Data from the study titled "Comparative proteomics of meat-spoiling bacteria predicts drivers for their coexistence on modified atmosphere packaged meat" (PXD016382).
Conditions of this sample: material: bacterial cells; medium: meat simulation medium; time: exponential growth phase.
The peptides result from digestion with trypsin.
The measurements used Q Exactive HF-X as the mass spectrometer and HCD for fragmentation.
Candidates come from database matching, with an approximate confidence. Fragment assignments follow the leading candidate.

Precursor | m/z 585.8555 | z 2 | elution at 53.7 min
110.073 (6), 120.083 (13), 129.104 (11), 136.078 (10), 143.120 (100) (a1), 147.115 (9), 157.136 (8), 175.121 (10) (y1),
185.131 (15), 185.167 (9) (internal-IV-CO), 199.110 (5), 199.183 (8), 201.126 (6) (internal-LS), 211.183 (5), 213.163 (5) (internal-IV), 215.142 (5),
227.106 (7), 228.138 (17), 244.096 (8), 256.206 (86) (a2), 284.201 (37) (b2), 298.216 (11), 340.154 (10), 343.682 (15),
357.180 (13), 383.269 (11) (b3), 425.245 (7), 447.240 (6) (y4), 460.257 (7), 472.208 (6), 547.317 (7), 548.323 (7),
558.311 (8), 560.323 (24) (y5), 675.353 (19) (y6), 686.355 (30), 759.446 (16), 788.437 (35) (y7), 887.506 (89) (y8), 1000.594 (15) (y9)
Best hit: (+57.02)-IIVLDLSANR (0.80); alternatively something else (0.20)
Observed mass: 1169.696 Da